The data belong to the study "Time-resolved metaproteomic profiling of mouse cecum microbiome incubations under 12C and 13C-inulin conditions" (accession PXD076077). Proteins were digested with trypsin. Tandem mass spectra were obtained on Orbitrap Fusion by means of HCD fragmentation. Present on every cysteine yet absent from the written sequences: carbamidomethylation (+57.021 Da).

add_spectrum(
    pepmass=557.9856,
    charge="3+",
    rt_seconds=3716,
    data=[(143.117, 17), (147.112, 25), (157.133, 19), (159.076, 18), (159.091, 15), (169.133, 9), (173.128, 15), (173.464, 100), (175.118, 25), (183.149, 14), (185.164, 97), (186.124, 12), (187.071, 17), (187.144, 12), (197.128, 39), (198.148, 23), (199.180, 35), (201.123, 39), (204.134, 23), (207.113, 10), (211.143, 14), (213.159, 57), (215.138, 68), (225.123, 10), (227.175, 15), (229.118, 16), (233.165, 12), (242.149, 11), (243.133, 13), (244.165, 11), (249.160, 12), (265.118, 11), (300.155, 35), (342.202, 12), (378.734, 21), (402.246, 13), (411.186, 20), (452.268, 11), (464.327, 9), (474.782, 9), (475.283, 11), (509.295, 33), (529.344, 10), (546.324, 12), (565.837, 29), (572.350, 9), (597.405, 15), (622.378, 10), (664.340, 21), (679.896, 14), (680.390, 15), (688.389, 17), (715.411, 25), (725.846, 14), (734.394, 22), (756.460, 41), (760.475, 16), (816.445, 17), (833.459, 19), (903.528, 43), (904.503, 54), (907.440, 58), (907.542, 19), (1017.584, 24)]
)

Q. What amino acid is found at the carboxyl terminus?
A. That is lysine (K).

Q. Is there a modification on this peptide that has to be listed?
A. No, there is none to report.

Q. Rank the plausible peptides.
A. EIADLLLAVNRPYGK
Chance of being right: 0.99

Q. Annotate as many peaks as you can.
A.
* 147.112 = y1
* 186.124 = y2-H2O
* 204.134 = y2
* 215.138 = a2
* 225.123 = b2-H2O
* 243.133 = b2
* 300.155 = internal IAD
* 342.202 = internal DLL
* 411.186 = b4-H2O
* 509.295 = y9²⁺
* 565.837 = y10²⁺
* 622.378 = y11²⁺
* 679.896 = y12²⁺
* 715.411 = y13²⁺
* 734.394 = y6
* 816.445 = y7-NH3
* 833.459 = y7
* 904.503 = y8
* 1017.584 = y9

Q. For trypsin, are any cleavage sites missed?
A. None present.

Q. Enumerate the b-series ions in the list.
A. b2.